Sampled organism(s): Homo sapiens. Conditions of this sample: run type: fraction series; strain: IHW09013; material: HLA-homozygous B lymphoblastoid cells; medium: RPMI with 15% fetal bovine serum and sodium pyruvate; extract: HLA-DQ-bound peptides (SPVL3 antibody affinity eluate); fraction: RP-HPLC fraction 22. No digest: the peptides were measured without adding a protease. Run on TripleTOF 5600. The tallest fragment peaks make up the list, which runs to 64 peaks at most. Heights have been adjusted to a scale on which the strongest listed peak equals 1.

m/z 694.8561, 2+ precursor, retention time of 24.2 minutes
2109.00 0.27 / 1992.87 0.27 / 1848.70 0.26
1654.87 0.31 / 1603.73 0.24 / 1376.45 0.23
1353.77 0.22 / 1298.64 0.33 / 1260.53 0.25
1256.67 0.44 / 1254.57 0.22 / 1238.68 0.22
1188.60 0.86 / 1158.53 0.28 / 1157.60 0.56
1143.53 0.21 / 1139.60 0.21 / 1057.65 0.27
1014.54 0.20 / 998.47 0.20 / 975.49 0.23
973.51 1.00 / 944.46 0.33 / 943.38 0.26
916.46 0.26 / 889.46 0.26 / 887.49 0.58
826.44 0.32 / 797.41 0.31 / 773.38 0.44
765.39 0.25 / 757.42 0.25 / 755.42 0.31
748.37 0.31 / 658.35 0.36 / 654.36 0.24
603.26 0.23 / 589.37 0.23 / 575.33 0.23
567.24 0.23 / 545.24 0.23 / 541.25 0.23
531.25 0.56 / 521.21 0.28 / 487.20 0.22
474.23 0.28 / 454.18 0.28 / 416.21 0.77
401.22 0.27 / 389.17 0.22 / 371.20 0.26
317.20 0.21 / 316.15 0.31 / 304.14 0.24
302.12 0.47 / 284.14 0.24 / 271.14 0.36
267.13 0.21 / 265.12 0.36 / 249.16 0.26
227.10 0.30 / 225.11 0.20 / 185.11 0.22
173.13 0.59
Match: SIDWTKIEPSVN (almost certain, 99%)
Mods: none
Precursor error: -0.5 ppm
Share of listed intensity explained: 35%
Bonds covered: 9 of 11
Protein's organism: Homo sapiens
Order taken from the database: S1-I2, P9-S10
Assigned peaks: y4 (416.21) | y5 (545.24) | y6 (658.35) | y8 (887.49) | y10 (1188.60) | b3 (316.15) | b5 (603.26) | b8 (973.51) | b10 (1157.60) | b11 (1256.67) | y3-NH3 (302.12) | b7-H2O (826.44) | b10-H2O (1139.60) | b11-H2O (1238.68) | a2 (173.13)